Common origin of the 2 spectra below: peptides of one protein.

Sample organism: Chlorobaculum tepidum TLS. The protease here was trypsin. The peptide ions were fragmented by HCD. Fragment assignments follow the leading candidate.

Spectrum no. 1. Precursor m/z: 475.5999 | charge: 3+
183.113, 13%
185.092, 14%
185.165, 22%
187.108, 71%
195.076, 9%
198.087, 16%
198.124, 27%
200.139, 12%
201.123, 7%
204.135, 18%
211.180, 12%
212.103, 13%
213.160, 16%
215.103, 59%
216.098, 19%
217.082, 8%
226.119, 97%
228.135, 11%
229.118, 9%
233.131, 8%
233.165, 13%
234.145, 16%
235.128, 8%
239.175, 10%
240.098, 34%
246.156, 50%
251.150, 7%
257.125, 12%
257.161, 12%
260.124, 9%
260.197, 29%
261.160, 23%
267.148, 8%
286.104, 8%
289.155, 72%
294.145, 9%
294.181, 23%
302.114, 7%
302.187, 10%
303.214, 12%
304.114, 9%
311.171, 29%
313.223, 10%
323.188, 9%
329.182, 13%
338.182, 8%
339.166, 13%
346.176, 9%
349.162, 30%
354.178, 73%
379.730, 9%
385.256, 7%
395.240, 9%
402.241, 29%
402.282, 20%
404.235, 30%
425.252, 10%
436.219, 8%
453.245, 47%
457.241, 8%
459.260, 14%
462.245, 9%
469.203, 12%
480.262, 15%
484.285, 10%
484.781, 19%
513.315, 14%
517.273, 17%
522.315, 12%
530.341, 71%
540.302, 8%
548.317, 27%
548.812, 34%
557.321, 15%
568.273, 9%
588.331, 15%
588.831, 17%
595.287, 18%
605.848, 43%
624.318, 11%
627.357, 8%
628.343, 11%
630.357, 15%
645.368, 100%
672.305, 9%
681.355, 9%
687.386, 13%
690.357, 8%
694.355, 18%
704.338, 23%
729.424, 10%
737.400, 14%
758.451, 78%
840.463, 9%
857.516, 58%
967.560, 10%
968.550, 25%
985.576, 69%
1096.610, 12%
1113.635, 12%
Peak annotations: 303.214 (y2 +RK), 402.282 (y3 +V), 530.341 (y4 +Q), 645.368 (y5 +D), 323.188 (y5 2+), 758.451 (y6 +I), 379.730 (y6 2+), 857.516 (y7 +V), 985.576 (y8 +Q), 1113.635 (y9 +Q), 557.321 (y9 2+), 605.848 (y10 2+ +P), 404.235 (y10 3+), 215.103 (b2 +VD), 568.273 (b5 +PQQ), 385.256 (y3-NH3), 513.315 (y4-NH3), 257.161 (y4-NH3 2+), 627.357 (y5-H2O), 628.343 (y5-NH3), 967.560 (y8-H2O), 968.550 (y8-NH3), 484.285 (y8-H2O 2+), 484.781 (y8-NH3 2+), 1096.610 (y9-NH3), 548.317 (y9-H2O 2+), 548.812 (y9-NH3 2+), 294.145 (b3-H2O), 187.108 (a2), 354.178 (PQQ internal), 453.245 (PQQV internal), 469.203 (DPQQ internal), 681.355 (PQQVID internal)
ID: VDPQQVIDQVRK
Conf.: very high
Lower-ranked matches: nothing close

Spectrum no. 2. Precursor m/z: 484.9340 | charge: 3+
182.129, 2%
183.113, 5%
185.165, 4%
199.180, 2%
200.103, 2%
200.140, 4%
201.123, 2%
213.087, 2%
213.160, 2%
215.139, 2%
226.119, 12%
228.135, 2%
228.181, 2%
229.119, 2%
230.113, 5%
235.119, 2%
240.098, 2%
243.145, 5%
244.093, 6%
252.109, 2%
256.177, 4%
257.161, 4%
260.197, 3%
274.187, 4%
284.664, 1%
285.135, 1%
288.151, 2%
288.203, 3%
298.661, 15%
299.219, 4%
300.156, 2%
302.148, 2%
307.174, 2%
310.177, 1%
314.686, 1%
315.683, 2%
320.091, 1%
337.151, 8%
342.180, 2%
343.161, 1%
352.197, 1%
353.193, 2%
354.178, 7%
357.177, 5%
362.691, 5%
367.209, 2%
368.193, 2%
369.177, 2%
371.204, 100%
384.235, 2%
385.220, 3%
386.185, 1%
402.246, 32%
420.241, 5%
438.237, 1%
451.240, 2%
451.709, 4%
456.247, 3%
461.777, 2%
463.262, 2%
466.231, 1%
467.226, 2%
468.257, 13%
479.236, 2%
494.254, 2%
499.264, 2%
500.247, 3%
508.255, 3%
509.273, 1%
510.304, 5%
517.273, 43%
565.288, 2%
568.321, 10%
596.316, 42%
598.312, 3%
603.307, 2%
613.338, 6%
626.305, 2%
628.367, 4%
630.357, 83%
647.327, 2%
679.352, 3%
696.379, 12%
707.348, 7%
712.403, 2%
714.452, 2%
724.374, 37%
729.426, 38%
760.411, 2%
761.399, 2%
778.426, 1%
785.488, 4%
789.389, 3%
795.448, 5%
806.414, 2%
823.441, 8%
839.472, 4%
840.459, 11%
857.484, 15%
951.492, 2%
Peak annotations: 274.187 (y2 +VR), 402.246 (y3 +Q), 517.273 (y4 +D), 630.357 (y5 +I), 315.683 (y5 2+), 729.426 (y6 +V), 857.484 (y7 +Q), 256.177 (b2 +RV), 371.204 (b3 +D), 468.257 (b4 +P), 596.316 (b5 +Q), 298.661 (b5 2+), 724.374 (b6 +Q), 362.691 (b6 2+), 823.441 (b7 +V), 257.161 (y2-NH3), 384.235 (y3-H2O), 385.220 (y3-NH3), 499.264 (y4-H2O), 500.247 (y4-NH3), 712.403 (y6-NH3), 839.472 (y7-H2O), 840.459 (y7-NH3), 420.241 (y7-H2O 2+), 353.193 (b3-H2O), 354.178 (b3-NH3), 226.119 (b4-NH3 2+), 707.348 (b6-NH3), 806.414 (b7-NH3), 228.181 (a2), 568.321 (a5), 696.379 (a6), 795.448 (a7), 185.165 (VI-CO internal), 200.140 (QV-CO internal), 201.123 (ID-CO internal), 213.087 (DP internal), 213.160 (VI internal), 228.135 (QV internal), 229.119 (ID internal), 244.093 (DQ internal), 343.161 (DQV internal), 357.177 (IDQ internal), 456.247 (QVID internal)
ID: RVDPQQVIDQVR
Conf.: very high
Lower-ranked matches: nothing close

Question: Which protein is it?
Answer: NADH-quinone oxidoreductase subunit B (nuoB, Q8KEC2).

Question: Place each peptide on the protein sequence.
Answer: RVDPQQVIDQVR (173-184), VDPQQVIDQVRK (174-185).

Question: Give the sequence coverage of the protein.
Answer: 13 out of 189 residues (7%).